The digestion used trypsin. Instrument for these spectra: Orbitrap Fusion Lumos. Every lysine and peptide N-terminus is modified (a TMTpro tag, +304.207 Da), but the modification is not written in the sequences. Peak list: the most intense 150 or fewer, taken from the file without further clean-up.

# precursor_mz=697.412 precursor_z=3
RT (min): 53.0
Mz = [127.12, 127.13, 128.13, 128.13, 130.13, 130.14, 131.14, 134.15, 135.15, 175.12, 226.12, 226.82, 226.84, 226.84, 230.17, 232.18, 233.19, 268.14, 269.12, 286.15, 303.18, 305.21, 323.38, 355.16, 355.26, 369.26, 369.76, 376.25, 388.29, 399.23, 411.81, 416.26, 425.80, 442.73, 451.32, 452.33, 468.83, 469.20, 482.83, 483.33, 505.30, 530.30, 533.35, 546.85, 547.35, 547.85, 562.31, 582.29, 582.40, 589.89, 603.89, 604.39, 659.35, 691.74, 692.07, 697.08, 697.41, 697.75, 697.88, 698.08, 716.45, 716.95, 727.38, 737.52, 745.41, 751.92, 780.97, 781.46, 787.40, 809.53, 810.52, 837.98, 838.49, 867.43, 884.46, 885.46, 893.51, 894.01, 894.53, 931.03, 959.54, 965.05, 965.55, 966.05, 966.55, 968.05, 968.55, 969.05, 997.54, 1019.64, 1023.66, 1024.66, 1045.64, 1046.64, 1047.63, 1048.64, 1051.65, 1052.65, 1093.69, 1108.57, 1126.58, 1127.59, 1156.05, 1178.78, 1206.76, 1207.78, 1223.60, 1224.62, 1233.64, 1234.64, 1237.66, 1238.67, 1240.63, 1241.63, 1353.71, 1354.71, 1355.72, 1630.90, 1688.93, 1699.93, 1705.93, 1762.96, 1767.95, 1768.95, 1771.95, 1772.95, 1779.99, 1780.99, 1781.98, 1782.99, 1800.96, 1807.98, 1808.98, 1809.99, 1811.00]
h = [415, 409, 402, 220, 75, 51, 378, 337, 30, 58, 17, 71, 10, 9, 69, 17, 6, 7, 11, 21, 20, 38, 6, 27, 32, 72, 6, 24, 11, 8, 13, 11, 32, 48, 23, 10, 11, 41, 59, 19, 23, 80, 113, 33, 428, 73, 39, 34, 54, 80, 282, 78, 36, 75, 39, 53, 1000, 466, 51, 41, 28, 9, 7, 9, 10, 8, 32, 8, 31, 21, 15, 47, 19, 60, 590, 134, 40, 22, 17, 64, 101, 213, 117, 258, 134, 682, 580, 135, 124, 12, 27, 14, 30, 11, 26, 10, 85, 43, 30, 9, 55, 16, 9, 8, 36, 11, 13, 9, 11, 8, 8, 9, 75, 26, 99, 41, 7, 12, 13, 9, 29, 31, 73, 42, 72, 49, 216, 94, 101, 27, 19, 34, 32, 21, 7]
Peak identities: 127.12 reporter ion, 127.13 reporter ion, 128.13 reporter ion, 128.13 reporter ion, 130.13 reporter ion, 130.14 reporter ion, 131.14 reporter ion, 134.15 reporter ion, 135.15 reporter ion, 175.12 y1, 226.12 internal PQ, 286.15 y2-NH3, 303.18 y2, 305.21 whole tag, 355.16 internal PQE, 369.26 b1^2, 369.76 b1^2 M+1, 399.23 y3-NH3, 416.26 y3, 425.80 b2^2, 442.73 y7^2, 469.20 internal PQEN, 482.83 b3^2, 483.33 b3^2 M+1, 530.30 y4, 547.35 b4^2, 547.85 b4^2 M+1, 582.29 internal PQENI, 603.89 b5^2, 604.39 b5^2 M+1, 659.35 y5, 691.74 prec-NH3^3, 692.07 prec-NH3^3 M+1, 697.41 prec^3, 697.75 prec^3 M+1, 698.08 prec^3 M+2, 716.45 b7^2, 716.95 b7^2 M+1, 737.52 b1, 780.97 b8^2, 781.46 b8^2 M+1, 787.40 y6, 837.98 b9^2, 838.49 b9^2 M+1, 867.43 y7-NH3, 884.46 y7, 885.46 y7 M+1, 894.53 b10^2, 997.54 y8, 1093.69 b4, 1108.57 y9-H2O, 1126.58 y9, 1178.78 a5, 1206.76 b5, 1207.78 b5 M+1, 1223.60 y10-NH3, 1240.63 y10, 1241.63 y10 M+1, 1353.71 y11, 1354.71 y11 M+1, 1355.72 y11 M+2
Best candidate: KLNEIPQENIQR
How sure: 99%
Modified residues: only the fixed ones | Chemical formula: C79[13C]14H158N22[15N]4O27 | Calculated mass: 2089.2141 Da | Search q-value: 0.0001 | Order not fixed by the main ion series: none